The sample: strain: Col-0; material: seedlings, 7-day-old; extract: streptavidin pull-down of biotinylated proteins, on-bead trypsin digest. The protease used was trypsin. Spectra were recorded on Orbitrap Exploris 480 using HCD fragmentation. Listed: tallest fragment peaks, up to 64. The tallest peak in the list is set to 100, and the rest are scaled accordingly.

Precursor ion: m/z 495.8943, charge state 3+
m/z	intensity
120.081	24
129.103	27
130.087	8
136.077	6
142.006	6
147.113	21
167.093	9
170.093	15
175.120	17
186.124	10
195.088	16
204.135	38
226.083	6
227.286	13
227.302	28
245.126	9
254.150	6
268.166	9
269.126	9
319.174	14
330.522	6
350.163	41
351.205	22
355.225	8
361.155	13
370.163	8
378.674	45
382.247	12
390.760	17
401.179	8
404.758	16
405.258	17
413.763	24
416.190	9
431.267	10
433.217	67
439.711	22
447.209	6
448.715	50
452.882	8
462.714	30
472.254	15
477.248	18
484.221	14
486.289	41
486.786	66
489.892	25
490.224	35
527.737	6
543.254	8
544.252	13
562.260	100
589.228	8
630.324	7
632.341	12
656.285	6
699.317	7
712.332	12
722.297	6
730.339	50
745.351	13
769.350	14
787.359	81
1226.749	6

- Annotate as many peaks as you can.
  y1 +R = 175.120 | y3 +GS = 319.174 | y4 +N = 433.217 | y5 +E = 562.260 | y6 +H = 699.317 | y6++ = 350.163 | y7++ +G = 378.674 | y10++ +LTD = 543.254 | y12+++ +RD = 452.882 | b3 +ERD = 401.179 | b6 +LTD = 730.339 | b7 +G = 787.359 | b8++ +H = 462.714 | b12++ = 656.285 | y2-NH3 = 245.126 | y4-NH3 = 416.190 | y5-H2O = 544.252 | y7-NH3++ = 370.163 | b2-NH3 = 269.126 | b6-H2O = 712.332 | b7-H2O = 769.350 | precursor-H2O+++ = 489.892 | precursor-NH3+++ = 490.224 | GH-CO internal = 167.093 | GH internal = 195.088

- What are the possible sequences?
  {"ERDLTDGHENGSR": "99%"}